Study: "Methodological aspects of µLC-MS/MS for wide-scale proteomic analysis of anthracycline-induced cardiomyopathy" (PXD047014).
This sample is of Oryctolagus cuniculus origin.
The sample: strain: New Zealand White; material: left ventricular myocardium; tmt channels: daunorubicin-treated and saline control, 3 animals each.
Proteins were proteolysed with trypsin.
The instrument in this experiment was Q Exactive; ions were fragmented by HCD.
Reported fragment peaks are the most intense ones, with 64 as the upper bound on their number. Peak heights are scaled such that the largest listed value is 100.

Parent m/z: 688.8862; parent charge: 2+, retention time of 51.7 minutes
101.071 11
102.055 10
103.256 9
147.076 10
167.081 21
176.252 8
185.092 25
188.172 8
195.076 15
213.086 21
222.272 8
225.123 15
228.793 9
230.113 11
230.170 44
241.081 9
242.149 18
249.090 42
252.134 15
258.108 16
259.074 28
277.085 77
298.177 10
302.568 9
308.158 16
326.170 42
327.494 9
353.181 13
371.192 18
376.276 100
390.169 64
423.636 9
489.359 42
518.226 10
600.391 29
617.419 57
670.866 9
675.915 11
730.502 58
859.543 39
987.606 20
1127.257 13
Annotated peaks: 101.071 = imm. Q | 102.055 = imm. E | 213.086 = b2-CH4SO | 230.113 = internal QE-CO | 230.170 = tag ion | 242.149 = internal IQ | 249.090 = a2 | 258.108 = internal QE | 259.074 = b2-H2O | 277.085 = b2 | 326.170 = b3-CH4SO | 353.181 = internal EIQ-H2O | 371.192 = internal EIQ | 376.276 = y1 | 390.169 = b3 | 489.359 = y2 | 518.226 = b4 | 600.391 = y3-NH3 | 617.419 = y3 | 730.502 = y4 | 859.543 = y5 | 987.606 = y6
Candidates:
  M[Oxidation]EIQEIQLK[TMT6plex], 70%
  M[Oxidation]ELQEIQLK[TMT6plex], 25%
The sequence fits with Ile and with Leu.
Measured neutral mass: 1375.758 Da